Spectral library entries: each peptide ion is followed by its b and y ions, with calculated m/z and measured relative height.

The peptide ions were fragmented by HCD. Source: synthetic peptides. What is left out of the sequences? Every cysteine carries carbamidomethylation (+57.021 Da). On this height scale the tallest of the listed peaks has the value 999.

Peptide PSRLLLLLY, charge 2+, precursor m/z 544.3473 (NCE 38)
(793.529, 999) b7
(680.445, 922) b6
(182.081, 361) y1
(567.361, 238) b5
(906.614, 169) b8
(295.165, 158) y2
(340.726, 129) b6(2+)
(284.184, 82) b5(2+)
(341.193, 53) b3
(454.277, 43) b4
(990.635, 30) y8
(397.268, 19) b7(2+)

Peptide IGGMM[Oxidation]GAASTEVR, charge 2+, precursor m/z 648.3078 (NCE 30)
(790.405, 999) y8
(662.347, 514) y6
(591.310, 368) y5
(937.441, 337) y9
(228.134, 244) b3
(175.119, 219) y1
(733.384, 206) y7
(274.187, 188) y2
(469.224, 185) y9(2+)
(1182.524, 143) y12
(534.744, 112) y10(2+)
(504.278, 91) y4
(591.766, 88) y12(2+)
(171.113, 72) b2
(403.230, 67) y3
(1125.503, 63) y11
(359.175, 59) b4
(563.255, 45) y11(2+)
(705.306, 44) b8
(506.210, 44) b5
(634.269, 34) b7

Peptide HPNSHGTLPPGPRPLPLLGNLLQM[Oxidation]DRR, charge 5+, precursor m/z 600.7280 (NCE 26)
(719.409, 999) y19(3+)
(422.707, 443) b8(2+)
(166.114, 424) y2(2+)
(366.165, 373) b7(2+)
(687.058, 348) y18(3+)
(287.130, 279) b5(2+)
(809.793, 249) y22(3+)
(315.641, 140) b6(2+)
(844.406, 135) b8
(757.104, 94) y20(3+)
(790.786, 67) y21(3+)
(471.233, 59) b9(2+)
(559.790, 52) y9(2+)
(235.119, 48) b2
(590.325, 46) b17(3+)
(721.401, 41) y12(2+)
(779.916, 40) b15(2+)
(450.234, 35) b13(3+)
(731.322, 33) b7
(890.471, 33) b25(3+)
(436.194, 32) b4
(573.253, 32) b5
(331.220, 31) y2
(616.332, 31) y10(2+)
(175.119, 29) y1

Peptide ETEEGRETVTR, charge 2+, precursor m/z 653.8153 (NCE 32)
(589.294, 999) y10(2+)
(175.119, 858) y1
(474.249, 809) y8(2+)
(409.728, 808) y7(2+)
(1132.512, 344) b10
(605.325, 289) y5
(476.283, 252) y4
(276.167, 193) y2
(231.098, 182) b2
(1031.464, 135) b9
(932.396, 120) b8
(831.348, 101) b7
(702.305, 93) b6

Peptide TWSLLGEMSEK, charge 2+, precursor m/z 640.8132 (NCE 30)
(993.492, 999) y9
(680.292, 461) y6
(288.134, 401) b2
(793.376, 376) y7
(906.460, 223) y8
(375.166, 96) b3
(494.228, 94) y4
(363.187, 85) y3
(488.250, 50) b4
(623.271, 33) y5
(276.155, 28) y2
(147.113, 21) y1
(590.289, 9) y10(2+)
(1179.571, 7) y10

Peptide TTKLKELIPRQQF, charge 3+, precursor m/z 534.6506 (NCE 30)
(675.357, 999) y5
(338.182, 135) y5(2+)
(814.503, 121) b7
(464.297, 107) b8(2+)
(700.425, 96) y11(2+)
(166.086, 92) y1
(203.103, 92) b2
(407.755, 86) b7(2+)
(718.933, 66) b12(2+)
(788.441, 52) y6
(927.587, 50) b8
(701.419, 50) b6
(444.282, 36) b4
(351.213, 31) b6(2+)
(750.948, 27) y12(2+)
(636.377, 22) y10(2+)
(578.305, 20) y4
(901.525, 19) y7
(654.904, 16) b11(2+)
(331.198, 16) b3
(572.377, 13) b5
(579.835, 13) y9(2+)
(394.724, 11) y6(2+)
(1030.568, 10) y8
(590.874, 9) b10(2+)
(294.145, 6) y2

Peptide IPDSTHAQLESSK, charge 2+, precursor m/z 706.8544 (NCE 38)
(650.312, 999) y12(2+)
(321.177, 937) y3
(762.399, 795) y7
(450.219, 668) y4
(450.233, 668) y8(2+)
(147.113, 659) y1
(234.145, 656) y2
(899.458, 613) y8
(850.405, 356) b8
(651.310, 327) b6
(563.304, 325) y5
(691.362, 312) y6
(1202.565, 245) y11
(544.273, 244) y10(2+)
(601.786, 239) y11(2+)
(1087.538, 236) y10
(1000.506, 157) y9
(1299.618, 151) y12
(425.706, 140) b8(2+)
(211.144, 111) b2
(722.347, 107) b7
(326.171, 93) b3
(500.757, 66) y9(2+)
(1092.532, 55) b10
(963.489, 27) b9

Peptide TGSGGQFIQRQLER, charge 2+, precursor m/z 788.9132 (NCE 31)
(175.119, 999) y1
(1402.707, 637) b13
(545.304, 287) y4
(545.312, 287) y8(2+)
(738.389, 163) y13(2+)
(709.879, 152) y12(2+)
(1032.522, 144) b10
(304.162, 138) y2
(417.246, 133) y3
(666.363, 117) y11(2+)
(1273.665, 113) b12
(701.857, 106) b13(2+)
(635.278, 96) b7
(159.076, 93) b2
(748.362, 89) b8
(1160.581, 79) b11
(637.852, 74) y10(2+)
(580.794, 62) b11(2+)
(488.210, 60) b6
(609.341, 55) y9(2+)
(471.778, 51) y7(2+)
(246.108, 49) b3
(637.336, 48) b12(2+)
(876.421, 46) b9
(303.130, 33) b4

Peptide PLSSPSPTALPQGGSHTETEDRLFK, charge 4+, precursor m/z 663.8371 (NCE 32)
(851.413, 999) y15(2+)
(567.945, 428) y15(3+)
(852.429, 408) y24(3+)
(838.430, 209) b9
(738.857, 205) y13(2+)
(569.293, 155) b6
(211.144, 80) b2
(802.887, 80) y14(2+)
(908.484, 80) y7
(767.393, 74) b8
(147.113, 65) y1
(943.474, 55) y17(2+)
(385.208, 48) b4
(695.352, 45) y19(3+)
(951.515, 44) b10
(907.955, 41) y16(2+)
(1138.574, 41) y9
(563.366, 40) y4
(678.393, 34) y5
(638.320, 32) y10(2+)
(710.347, 32) y12(2+)
(1037.526, 31) y8
(724.362, 30) y20(3+)
(605.639, 22) y16(3+)
(298.176, 22) b3
(1476.708, 20) y13
(294.181, 20) y2
(282.187, 18) y4(2+)
(629.318, 15) y17(3+)
(482.261, 13) b5

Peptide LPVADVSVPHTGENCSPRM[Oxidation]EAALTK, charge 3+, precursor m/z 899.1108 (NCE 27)
(957.943, 999) y17(2+)
(1050.994, 294) y19(2+)
(1193.560, 183) y22(2+)
(211.144, 132) b2
(496.277, 127) b5
(1243.094, 107) y23(2+)
(1100.528, 103) y20(2+)
(1158.041, 102) y21(2+)
(595.345, 101) b6
(781.445, 96) b8
(1007.478, 86) y18(2+)
(310.213, 80) b3
(381.250, 79) b4
(248.160, 68) y2
(682.377, 61) b7
(1168.044, 49) b22(2+)
(147.113, 38) y1
(1224.586, 37) b23(2+)
(790.364, 30) y14(2+)
(909.417, 30) y16(2+)
(697.332, 27) y12(2+)
(840.888, 27) y15(2+)
(1275.110, 21) b24(2+)
(503.319, 21) y5
(361.245, 19) y3

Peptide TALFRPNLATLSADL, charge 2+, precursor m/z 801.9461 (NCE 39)
(173.092, 999) b2
(247.129, 888) y2
(984.562, 690) b9
(1085.610, 566) b10
(800.441, 521) b7
(913.525, 519) b8
(589.346, 517) b5
(286.176, 399) b3
(132.102, 364) y1
(457.266, 321) b8(2+)
(492.785, 137) b9(2+)
(1198.694, 114) b11
(400.724, 105) b7(2+)
(1471.790, 99) b14
(1285.726, 81) b12
(543.309, 73) b10(2+)
(433.245, 66) b4
(405.198, 53) y4
(1317.716, 52) y12
(318.166, 43) y3
(1356.763, 26) b13
(1430.800, 23) y13
(619.330, 14) y6
(518.282, 13) y5

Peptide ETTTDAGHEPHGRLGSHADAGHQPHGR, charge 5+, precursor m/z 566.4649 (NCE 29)
(466.252, 999) y4
(629.646, 430) y18(3+)
(430.218, 331) y8(2+)
(799.375, 204) y23(3+)
(231.098, 186) b2
(233.630, 185) y4(2+)
(487.731, 130) y9(2+)
(297.659, 97) y5(2+)

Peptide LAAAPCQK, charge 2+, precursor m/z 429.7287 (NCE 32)
(532.255, 999) y4
(185.128, 490) b2
(674.329, 364) y6
(745.366, 268) y7
(603.292, 199) y5
(256.166, 175) b3
(147.113, 115) y1
(275.171, 114) y2
(266.631, 112) y4(2+)
(435.202, 109) y3
(302.150, 27) y5(2+)

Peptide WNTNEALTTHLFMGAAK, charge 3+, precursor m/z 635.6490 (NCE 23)
(802.909, 999) y15(2+)
(859.930, 495) y16(2+)
(752.385, 268) y14(2+)
(301.130, 242) b2
(630.842, 204) y12(2+)
(538.781, 127) y10(2+)
(695.363, 103) y13(2+)
(595.324, 99) y11(2+)
(147.113, 71) y1
(437.734, 60) y8(2+)
(737.401, 52) y7
(1076.556, 26) y10
(879.917, 25) b16(2+)
(402.177, 23) b3
(218.150, 21) y2
(874.460, 20) y8
(808.880, 19) b14(2+)
(488.258, 16) y9(2+)
(584.773, 16) b10(2+)